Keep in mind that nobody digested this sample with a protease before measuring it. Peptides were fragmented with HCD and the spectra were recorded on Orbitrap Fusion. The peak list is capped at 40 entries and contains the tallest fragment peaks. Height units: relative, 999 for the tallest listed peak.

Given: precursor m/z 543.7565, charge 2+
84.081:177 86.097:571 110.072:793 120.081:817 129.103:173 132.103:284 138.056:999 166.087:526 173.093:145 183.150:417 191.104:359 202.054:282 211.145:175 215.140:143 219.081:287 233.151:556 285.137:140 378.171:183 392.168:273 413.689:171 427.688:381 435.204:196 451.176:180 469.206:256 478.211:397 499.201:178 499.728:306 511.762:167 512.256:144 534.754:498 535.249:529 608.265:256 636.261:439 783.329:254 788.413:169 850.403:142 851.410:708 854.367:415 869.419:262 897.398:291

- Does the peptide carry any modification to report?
  Yes. Present: oxidation on M2.

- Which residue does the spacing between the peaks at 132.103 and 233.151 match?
  Observed 101.048, residue mass 101.048, matched to threonine (T).

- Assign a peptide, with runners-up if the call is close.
  * VM(+15.99)DHHFATL (high)

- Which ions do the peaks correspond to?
  86.10 = L/I immonium, 110.07 = H immonium, 120.08 = F immonium, 132.10 = y1, 173.09 = int AT, 215.14 = y2-H2O, 233.15 = y2, 285.14 = int HF, 392.17 = b6++, 427.69 = b7++, 435.20 = b4-CH4SO, 469.21 = b8-H2O++, 478.21 = b8++, 499.20 = b4, 511.76 = precursor-CH4SO++, 534.75 = precursor-H2O++, 535.25 = precursor-NH3++, 608.27 = a5, 636.26 = b5, 783.33 = b6, 854.37 = b7

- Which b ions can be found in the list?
  b4, b5, b6, b7 and b8.

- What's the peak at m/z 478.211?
  It is b8++ at m/z 478.211: the first 8 residues (VMDHHFAT), charge 2+.

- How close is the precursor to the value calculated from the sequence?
  Theoretical m/z 543.7555; mass error +1.9 ppm.

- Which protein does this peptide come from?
  Copper-transporting ATPase 1 (ATP7A, Q04656), residues 673 to 681.